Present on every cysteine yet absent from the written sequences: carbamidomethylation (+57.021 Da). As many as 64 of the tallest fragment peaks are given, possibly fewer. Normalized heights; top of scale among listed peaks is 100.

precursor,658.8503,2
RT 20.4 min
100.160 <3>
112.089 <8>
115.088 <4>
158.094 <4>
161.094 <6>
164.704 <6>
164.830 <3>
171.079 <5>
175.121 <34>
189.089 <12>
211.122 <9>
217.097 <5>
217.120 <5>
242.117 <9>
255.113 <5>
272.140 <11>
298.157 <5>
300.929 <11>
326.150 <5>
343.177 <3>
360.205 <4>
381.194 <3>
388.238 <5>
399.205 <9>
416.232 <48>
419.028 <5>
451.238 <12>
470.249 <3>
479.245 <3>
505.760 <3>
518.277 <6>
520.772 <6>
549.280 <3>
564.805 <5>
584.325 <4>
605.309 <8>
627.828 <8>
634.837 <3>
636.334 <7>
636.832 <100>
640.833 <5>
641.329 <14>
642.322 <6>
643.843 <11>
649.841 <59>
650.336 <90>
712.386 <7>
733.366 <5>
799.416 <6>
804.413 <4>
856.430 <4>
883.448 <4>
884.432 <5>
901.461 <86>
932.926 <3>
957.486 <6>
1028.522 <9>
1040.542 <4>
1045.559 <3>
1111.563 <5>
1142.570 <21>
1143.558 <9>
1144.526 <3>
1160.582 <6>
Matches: {"TSARPAQSGTANR": "99%"}
PTMs: none; Molecular formula: C51H89N21O20; Monoisotopic mass: 1315.6593 Da; Precursor mass error: +20.3 ppm; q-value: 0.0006; Protein's organism: Carnobacterium divergens; Residues whose order the peaks leave open: T1-S2, A3-R4
Explained peaks: immonium R-NH3 at 112.089, y1-NH3 at 158.094, a2 at 161.094, b2-H2O at 171.079, y1 at 175.121, b2 at 189.089, b3-H2O at 242.117, y2-NH3 at 272.140, y3-NH3 at 343.177, y3 at 360.205, a4 at 388.238, b4-NH3 at 399.205, b4 at 416.232, y9^2 at 451.238, b10-H2O^2 at 470.249, b10^2 at 479.245, b11-H2O^2 at 505.760, y5 at 518.277, y10-NH3^2 at 520.772, y11^2 at 564.805, b6 at 584.325, y6 at 605.309, p-H2O^2 at 649.841, p-NH3^2 at 650.336, b7 at 712.386, y7 at 733.366, b8 at 799.416, y8 at 804.413, b9 at 856.430, y9-H2O at 883.448, y9-NH3 at 884.432, y9 at 901.461, b10 at 957.486, b11 at 1028.522, y10-NH3 at 1040.542, y11-NH3 at 1111.563, b12 at 1142.570

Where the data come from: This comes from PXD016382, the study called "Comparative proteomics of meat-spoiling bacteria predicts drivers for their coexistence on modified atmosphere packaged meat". The sample: material: bacterial cells; medium: meat simulation medium; time: exponential growth phase. Proteins were cut into peptides with trypsin. These are HCD spectra acquired on Q Exactive HF-X.